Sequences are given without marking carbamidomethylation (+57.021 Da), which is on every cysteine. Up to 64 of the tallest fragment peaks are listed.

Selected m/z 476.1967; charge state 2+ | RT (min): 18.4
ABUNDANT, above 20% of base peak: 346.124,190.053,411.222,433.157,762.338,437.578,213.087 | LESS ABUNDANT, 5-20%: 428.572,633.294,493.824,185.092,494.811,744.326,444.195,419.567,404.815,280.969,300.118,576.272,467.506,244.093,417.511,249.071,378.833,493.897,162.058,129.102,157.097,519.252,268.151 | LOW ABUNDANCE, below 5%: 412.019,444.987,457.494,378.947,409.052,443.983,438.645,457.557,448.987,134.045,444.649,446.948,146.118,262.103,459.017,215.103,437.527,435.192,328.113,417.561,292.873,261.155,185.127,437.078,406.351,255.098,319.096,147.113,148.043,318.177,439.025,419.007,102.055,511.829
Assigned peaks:
* 147.113 = y1 +K
* 261.155 = y2 +N
* 318.177 = y3 +G
* 519.252 = y6 +GGS
* 576.272 = y7 +G
* 633.294 = y8 +G
* 762.338 = y9 +E
* 190.053 = b1 +(+42.01)-M(+15.99)
* 319.096 = b2 +E
* 129.102 = y1-H2O
* 744.326 = y9-H2O
* 255.098 = b2-CH4SO
* 162.058 = a1
* 444.195 = p-CH4SO++
* 244.093 = int EGG
* 102.055 = immonium E
Sequence: (+42.01)-M(+15.99)EGGGGSGNK [high, 99%]
Calculated monoisotopic mass: 950.3764 Da | Matched intensity: 28% | Bonds covered: 7 of 9 | From protein: Mitochondrial import inner membrane translocase subunit Tim23 (TIMM23, O14925) | Protein positions: 1-10 | Protein's organism: Homo sapiens

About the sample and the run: The origin of the sample is Homo sapiens. Recorded for this sample: material: cells; strain: 143B.TK- and its rho0 derivative (mixed); method: SILAC labelling, Q Exactive; silac mix: rho0 cells versus parental 143B.TK- cells. Digestion was done with trypsin. Fragmentation method: HCD.